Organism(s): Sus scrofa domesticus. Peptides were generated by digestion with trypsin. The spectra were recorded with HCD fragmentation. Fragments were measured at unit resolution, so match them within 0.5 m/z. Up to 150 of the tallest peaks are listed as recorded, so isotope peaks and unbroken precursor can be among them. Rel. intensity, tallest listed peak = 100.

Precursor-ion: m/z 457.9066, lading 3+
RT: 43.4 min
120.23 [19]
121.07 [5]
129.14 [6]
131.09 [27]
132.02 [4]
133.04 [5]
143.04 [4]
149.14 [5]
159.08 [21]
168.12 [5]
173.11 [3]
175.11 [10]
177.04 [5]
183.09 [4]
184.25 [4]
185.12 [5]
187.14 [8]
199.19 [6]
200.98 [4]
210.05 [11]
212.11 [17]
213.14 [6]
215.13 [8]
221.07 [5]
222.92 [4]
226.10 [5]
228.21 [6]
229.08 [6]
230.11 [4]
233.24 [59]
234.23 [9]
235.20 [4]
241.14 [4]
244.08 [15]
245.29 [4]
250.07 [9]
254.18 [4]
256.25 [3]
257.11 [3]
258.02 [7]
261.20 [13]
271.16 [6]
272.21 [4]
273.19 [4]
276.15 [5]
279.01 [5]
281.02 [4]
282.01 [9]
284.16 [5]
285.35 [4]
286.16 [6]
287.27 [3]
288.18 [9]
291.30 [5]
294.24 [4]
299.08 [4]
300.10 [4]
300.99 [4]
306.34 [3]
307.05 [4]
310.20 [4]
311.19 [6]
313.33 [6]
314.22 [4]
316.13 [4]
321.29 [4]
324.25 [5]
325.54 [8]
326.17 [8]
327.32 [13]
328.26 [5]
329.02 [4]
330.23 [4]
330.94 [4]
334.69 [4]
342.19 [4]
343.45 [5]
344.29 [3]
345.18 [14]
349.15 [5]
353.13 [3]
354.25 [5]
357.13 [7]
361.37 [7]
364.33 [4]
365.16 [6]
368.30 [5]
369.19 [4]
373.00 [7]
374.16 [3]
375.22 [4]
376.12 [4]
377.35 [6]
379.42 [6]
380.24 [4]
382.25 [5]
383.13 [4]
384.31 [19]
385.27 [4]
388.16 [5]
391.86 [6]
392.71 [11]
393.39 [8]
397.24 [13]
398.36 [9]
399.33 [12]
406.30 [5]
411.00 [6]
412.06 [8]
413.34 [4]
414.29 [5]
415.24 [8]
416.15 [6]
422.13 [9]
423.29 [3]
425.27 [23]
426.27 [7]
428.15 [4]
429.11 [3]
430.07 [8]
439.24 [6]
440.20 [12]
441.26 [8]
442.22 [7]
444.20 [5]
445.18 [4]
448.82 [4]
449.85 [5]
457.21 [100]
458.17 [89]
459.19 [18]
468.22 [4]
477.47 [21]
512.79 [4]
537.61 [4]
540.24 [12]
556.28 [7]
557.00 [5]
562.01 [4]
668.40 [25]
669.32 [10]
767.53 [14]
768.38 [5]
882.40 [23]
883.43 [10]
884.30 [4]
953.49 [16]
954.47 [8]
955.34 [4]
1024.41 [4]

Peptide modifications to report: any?
No modification to report.

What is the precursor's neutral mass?
It is 1370.698 Da, since (m/z − 1.00728) × 3 gives that value.

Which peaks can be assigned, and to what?
a(2) 233.24
b(2)(2+) 131.09
y(5) 668.40
y(3) 425.27
y(7) 882.40
y(8)(2+) 477.47
y(6)(2+) 384.31
immonium F 120.23
y(8) 953.49
y(6) 767.53
b(2) 261.20
y(4) 540.24
y(5) iso1 669.32
y(7) iso1 883.43
y(1) 175.11
y(2) 288.18
y(8) iso1 954.47
y(10)(2+) 556.28
y(3) iso1 426.27
y(6) iso1 768.38
y(9)(2+) 512.79
b(3)-H2O 330.23

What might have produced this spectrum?
FLSAADVQDHLR, probability 99%

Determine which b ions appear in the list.
b2.

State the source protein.
Ketimine reductase mu-crystallin (A0A480NX20), residues 7 to 18; it is shared, with other genes numbering 2.

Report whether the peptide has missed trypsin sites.
No missed cleavages.